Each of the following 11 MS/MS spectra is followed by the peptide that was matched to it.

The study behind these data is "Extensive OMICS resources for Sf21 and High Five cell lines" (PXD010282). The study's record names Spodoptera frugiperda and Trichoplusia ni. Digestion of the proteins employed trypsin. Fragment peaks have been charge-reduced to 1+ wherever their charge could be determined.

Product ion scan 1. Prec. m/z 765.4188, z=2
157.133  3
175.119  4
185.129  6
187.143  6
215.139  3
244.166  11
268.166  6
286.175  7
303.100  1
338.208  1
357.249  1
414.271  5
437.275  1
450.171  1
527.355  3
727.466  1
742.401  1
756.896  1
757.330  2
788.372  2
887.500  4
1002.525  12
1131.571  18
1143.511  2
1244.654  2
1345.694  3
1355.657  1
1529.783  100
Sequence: LATLEDC(+57.02)SLLGLPK, probability 0.99
Modified residues: carbamidomethylation on C7; Mass error: +3.9 ppm; Backbone bonds with an ion: 10 of 13
Fragment ions: 244.166 y2+, 357.249 y3+, 414.271 y4+, 527.355 y5+, 727.466 y7+, 887.500 y8+, 1002.525 y9+, 1131.571 y10+, 1244.654 y11+, 1345.694 y12+, 185.129 b2+, 286.175 b3+, 268.166 b3-H2O+, 157.133 a2+, 756.896 prec-NH3++, 187.143 TL-CO internal, 215.139 TL internal

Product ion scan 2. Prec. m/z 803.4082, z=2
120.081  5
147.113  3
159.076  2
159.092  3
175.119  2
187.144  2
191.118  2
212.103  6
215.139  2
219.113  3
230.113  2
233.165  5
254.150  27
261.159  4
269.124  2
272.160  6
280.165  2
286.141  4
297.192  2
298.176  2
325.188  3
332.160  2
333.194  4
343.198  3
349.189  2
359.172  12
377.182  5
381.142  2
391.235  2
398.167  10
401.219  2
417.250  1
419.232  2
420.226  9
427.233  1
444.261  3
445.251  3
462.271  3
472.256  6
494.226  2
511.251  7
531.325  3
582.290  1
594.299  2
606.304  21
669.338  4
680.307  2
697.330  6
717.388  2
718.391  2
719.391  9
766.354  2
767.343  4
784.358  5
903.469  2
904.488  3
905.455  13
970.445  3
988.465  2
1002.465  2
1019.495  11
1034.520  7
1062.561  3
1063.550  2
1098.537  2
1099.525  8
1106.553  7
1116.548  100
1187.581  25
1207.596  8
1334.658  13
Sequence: GTIFAPNGEIWSWK, probability 0.99
Modified residues: none; Mass error: +1.9 ppm; Backbone bonds with an ion: 11 of 13
Fragment ions: 147.113 y1+, 333.194 y2+, 420.226 y3+, 606.304 y4+, 719.391 y5+, 905.455 y7+, 1019.495 y8+, 1116.548 y9+, 1187.581 y10+, 594.299 y10++, 1334.658 y11+, 159.076 b2+, 272.160 b3+, 419.232 b4+, 1002.465 y8-NH3+, 1098.537 y9-H2O+, 1099.525 y9-NH3+, 254.150 b3-H2O+, 401.219 b4-H2O+, 472.256 b5-H2O+, 391.235 a4+, 187.144 TI-CO internal, 191.118 FA-CO internal, 212.103 PN internal, 215.139 TI internal, 219.113 FA internal, 233.165 IF-CO internal, 261.159 IF internal, 269.124 PNG internal, 398.167 PNGE internal, 511.251 PNGEI internal, 697.330 PNGEIW internal, 120.081 imm. F, 159.092 imm. W

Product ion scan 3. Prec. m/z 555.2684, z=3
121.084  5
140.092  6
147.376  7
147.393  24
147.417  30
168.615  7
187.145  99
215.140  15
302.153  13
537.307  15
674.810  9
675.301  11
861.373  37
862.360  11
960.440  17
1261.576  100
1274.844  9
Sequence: TITSPGFVGSSHSSGDK, probability 0.90
Modified residues: none; Mass error: -0.9 ppm; Backbone bonds with an ion: 5 of 16; Protein's organism: Trichoplusia ni
Fragment ions: 861.373 y9+, 960.440 y10+, 1261.576 y13+, 674.810 y14++, 215.140 b2+, 187.145 a2+, 302.153 PGF internal

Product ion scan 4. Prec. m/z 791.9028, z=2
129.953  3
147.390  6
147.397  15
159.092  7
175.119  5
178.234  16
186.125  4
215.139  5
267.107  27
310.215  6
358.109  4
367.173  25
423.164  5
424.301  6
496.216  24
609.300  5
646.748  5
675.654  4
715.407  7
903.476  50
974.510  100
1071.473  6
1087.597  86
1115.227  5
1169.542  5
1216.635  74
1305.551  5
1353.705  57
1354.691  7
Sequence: TQHEIAGMENLALR, probability 0.99
Modified residues: none; Mass error: -1.4 ppm; Backbone bonds with an ion: 7 of 13
Fragment ions: 175.119 y1+, 715.407 y6+, 903.476 y8+, 974.510 y9+, 1087.597 y10+, 1216.635 y11+, 1353.705 y12+, 367.173 b3+, 496.216 b4+, 609.300 b5+, 267.107 HE internal

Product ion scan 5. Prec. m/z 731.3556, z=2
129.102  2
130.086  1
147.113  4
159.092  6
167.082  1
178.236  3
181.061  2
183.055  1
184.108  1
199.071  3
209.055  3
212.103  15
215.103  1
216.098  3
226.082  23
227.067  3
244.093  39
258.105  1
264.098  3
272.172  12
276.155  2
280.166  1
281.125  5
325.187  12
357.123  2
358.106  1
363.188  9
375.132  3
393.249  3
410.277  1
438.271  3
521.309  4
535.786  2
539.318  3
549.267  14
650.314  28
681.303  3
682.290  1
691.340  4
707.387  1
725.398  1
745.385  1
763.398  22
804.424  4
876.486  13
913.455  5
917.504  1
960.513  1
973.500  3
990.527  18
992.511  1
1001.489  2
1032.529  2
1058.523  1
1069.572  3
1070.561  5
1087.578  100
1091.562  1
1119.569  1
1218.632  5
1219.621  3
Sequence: ENMPNLLTWSEK, probability 0.99
Modified residues: none; Mass error: -0.2 ppm; Backbone bonds with an ion: 10 of 11; Protein's organism: Trichoplusia ni
Fragment ions: 147.113 y1+, 276.155 y2+, 363.188 y3+, 549.267 y4+, 650.314 y5+, 763.398 y6+, 876.486 y7+, 990.527 y8+, 1087.578 y9+, 244.093 b2+, 375.132 b3+, 129.102 y1-H2O+, 130.086 y1-NH3+, 745.385 y6-H2O+, 973.500 y8-NH3+, 1069.572 y9-H2O+, 1070.561 y9-NH3+, 226.082 b2-H2O+, 227.067 b2-NH3+, 357.123 b3-H2O+, 358.106 b3-NH3+, 681.303 b6-H2O+, 682.290 b6-NH3+, 216.098 a2+, 184.108 PN-CO internal, 212.103 PN internal, 325.187 PNL internal, 438.271 PNLL internal, 539.318 PNLLT internal, 725.398 PNLLTW internal, 159.092 imm. W

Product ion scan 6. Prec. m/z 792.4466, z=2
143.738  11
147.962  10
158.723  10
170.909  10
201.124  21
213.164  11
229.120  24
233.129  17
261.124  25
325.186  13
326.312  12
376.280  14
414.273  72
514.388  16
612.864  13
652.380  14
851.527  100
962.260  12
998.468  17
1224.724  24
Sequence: DLMPYLPNIIPGLK, probability 0.90
Modified residues: none; Mass error: -0.4 ppm; Backbone bonds with an ion: 4 of 13
Fragment ions: 414.273 y4+, 851.527 y8+, 1224.724 y11+, 612.864 y11++, 229.120 b2+, 201.124 a2+, 325.186 LPN internal

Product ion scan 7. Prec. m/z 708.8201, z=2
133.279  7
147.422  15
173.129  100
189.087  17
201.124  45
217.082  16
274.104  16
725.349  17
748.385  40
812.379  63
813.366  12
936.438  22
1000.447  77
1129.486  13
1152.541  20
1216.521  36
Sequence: SLSEGMSSM(+15.99)ASSVK, probability 0.90
Modified residues: oxidation on M9; Mass error: -1.1 ppm; Backbone bonds with an ion: 5 of 13; Protein's organism: Trichoplusia ni
Fragment ions: 725.349 y7+, 812.379 y8+, 1000.447 y10+, 1129.486 y11+, 1216.521 y12+, 201.124 b2+, 748.385 y8-CH4SO+, 173.129 a2+, 189.087 SE-CO internal, 217.082 SE internal, 274.104 SEG internal

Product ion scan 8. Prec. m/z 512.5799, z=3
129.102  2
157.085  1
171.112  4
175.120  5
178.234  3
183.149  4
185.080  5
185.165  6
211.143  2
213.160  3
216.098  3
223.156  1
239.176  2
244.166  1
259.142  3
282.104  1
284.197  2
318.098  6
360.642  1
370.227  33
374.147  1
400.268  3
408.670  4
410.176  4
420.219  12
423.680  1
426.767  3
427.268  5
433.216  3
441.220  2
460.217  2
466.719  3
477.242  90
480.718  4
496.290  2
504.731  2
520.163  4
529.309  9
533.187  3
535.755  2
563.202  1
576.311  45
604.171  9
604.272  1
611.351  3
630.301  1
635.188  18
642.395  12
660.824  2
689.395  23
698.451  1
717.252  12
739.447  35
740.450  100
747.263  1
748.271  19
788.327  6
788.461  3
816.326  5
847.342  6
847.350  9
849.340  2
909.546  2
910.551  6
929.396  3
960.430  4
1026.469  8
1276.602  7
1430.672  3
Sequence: ESDQRC(+57.02)AIVSNTR, probability 0.90
Modified residues: carbamidomethylation on C6; Mass error: +1.3 ppm; Backbone bonds with an ion: 4 of 12; Protein's organism: Trichoplusia ni
Fragment ions: 175.120 y1+, 477.242 y4+, 576.311 y5+, 689.395 y6+, 847.342 b7+, 960.430 b8+, 480.718 b8++, 259.142 y2-NH3+, 460.217 y4-NH3+, 284.197 AIV internal

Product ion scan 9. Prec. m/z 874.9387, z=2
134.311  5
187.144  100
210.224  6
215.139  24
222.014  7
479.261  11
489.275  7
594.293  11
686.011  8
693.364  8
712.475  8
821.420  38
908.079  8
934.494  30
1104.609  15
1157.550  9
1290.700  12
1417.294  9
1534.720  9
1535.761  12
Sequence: TIEDADGLIQVDFANK, probability 0.90
Modified residues: none; Mass error: +0.0 ppm; Backbone bonds with an ion: 7 of 15; Protein's organism: Trichoplusia ni
Fragment ions: 479.261 y4+, 594.293 y5+, 693.364 y6+, 821.420 y7+, 934.494 y8+, 1104.609 y10+, 1534.720 y14+, 215.139 b2+, 187.144 a2+

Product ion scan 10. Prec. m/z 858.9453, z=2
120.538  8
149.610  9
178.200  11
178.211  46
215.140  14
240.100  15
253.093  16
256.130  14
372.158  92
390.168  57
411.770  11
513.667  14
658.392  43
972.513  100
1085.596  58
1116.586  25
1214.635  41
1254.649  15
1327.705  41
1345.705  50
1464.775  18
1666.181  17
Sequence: EIM(+15.99)LEIGQEPVSLSR, probability 0.90
Modified residues: oxidation on M3; Mass error: -0.2 ppm; Backbone bonds with an ion: 5 of 14; Protein's organism: Trichoplusia ni
Fragment ions: 658.392 y6+, 972.513 y9+, 1085.596 y10+, 1214.635 y11+, 1327.705 y12+, 390.168 b3+, 372.158 b3-H2O+, 215.140 a2+

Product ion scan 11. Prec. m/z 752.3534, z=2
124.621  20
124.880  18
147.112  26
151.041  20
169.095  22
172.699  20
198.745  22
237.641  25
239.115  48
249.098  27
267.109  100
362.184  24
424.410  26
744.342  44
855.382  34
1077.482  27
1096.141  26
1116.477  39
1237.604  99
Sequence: HELSTSEAMELEK, probability 0.90
Modified residues: none; Mass error: -0.0 ppm; Backbone bonds with an ion: 3 of 12; Protein's organism: Trichoplusia ni
Fragment ions: 147.112 y1+, 1237.604 y11+, 267.109 b2+, 855.382 b8+, 249.098 b2-H2O+, 362.184 b3-H2O+, 239.115 a2+